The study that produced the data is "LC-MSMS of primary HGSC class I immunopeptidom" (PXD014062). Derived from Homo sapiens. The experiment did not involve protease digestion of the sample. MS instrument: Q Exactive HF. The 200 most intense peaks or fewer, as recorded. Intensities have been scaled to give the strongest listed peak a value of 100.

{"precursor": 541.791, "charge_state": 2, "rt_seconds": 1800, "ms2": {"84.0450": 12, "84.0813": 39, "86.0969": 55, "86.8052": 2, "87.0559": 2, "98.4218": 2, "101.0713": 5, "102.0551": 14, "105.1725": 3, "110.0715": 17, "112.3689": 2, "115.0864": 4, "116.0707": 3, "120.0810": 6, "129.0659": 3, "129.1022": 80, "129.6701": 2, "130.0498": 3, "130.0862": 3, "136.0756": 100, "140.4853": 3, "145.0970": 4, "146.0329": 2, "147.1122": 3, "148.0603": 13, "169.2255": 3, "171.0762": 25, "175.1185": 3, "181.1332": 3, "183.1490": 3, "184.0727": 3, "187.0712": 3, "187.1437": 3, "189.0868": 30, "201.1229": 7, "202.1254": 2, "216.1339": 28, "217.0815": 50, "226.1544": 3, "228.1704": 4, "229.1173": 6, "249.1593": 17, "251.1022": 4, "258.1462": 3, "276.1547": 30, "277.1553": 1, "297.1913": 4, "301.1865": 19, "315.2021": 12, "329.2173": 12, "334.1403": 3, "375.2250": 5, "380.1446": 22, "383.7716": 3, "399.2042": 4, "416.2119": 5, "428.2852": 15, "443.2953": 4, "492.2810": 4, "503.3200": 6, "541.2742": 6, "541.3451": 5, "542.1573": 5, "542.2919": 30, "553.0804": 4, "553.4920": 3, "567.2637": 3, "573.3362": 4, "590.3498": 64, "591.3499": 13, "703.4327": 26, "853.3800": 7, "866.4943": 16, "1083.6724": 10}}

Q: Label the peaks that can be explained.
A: 84.0450 (immonium E-H2O), 84.0813 (immonium K-NH3), 86.0969 (immonium L/I), 102.0551 (immonium E), 130.0498 (y1-H2O), 136.0756 (immonium Y), 148.0603 (y1), 189.0868 (a2), 201.1229 (internal-IS), 202.1254 (internal-IS M+1), 216.1339 (internal-SK), 217.0815 (b2), 228.1704 (internal-KV), 249.1593 (internal-YI-CO), 258.1462 (y2-H2O), 276.1547 (y2), 277.1553 (internal-YI), 297.1913 (internal-SKV-H2O), 315.2021 (internal-SKV), 329.2173 (internal-ISK), 375.2250 (y3), 380.1446 (b3), 428.2852 (internal-ISKV), 443.2953 (internal-SKVK), 492.2810 (internal-YISK), 503.3200 (y4), 590.3498 (y5), 591.3499 (y5 M+1), 703.4327 (y6), 866.4943 (y7)

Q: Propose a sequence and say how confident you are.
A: TDYISKVKE
Est. probability: 99%

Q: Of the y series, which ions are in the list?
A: y1, y2, y3, y4, y5, y6 and y7.

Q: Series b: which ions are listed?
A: b2 and b3.

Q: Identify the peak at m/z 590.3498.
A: It is y5 at m/z 590.3498: the last 5 residues (SKVKE), charge 1+.

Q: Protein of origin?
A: PRA1 family protein 3 (ARL6IP5, O75915), residues 180 to 188.